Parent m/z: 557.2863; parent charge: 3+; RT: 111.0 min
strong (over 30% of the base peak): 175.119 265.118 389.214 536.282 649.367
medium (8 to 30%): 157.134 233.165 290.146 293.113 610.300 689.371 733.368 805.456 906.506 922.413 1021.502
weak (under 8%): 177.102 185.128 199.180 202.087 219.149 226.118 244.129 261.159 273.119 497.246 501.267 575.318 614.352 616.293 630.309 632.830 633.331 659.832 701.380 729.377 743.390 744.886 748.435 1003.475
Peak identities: 175.119 -> y1, 233.165 -> int. IF-CO, 244.129 -> int. DK, 261.159 -> int. IF, 265.118 -> a2, 273.119 -> y2-NH3, 290.146 -> y2, 293.113 -> b2, 389.214 -> y3, 536.282 -> y4, 575.318 -> y10²⁺, 632.830 -> y11²⁺, 633.331 -> y11²⁺ 13C, 649.367 -> y5, 689.371 -> y12²⁺, 744.886 -> y13-H2O²⁺, 748.435 -> y6, 805.456 -> y7, 906.506 -> y8, 922.413 -> b8, 1003.475 -> b9-H2O
Peptide call: YELDKDTGVIFVDR
Confidence in the match: 0.99
Modified residues: none
Formula: C75H116N18O25
Theoretical neutral mass: 1668.8359 Da
Mass error: +0.7 ppm
Bond coverage: 11 of 13
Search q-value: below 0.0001
From protein: Inorganic pyrophosphatase (ppa, O67501)
Position in protein: 30-43
Species: Aquifex aeolicus
Order taken from the database: Y1-E2, K5-D6

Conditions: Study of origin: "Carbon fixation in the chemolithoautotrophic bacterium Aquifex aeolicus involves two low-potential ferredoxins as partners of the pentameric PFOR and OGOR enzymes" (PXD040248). Sample species: Aquifex aeolicus. Sample details: strain: VF5; material: cells; medium: SME mineral medium with thiosulfate under H2/CO2; time: late exponential phase; extract: total protein extract (5% SDS), S-Trap digestion. The enzyme used for digestion was trypsin. Recorded with HCD fragmentation (instrument: Q Exactive).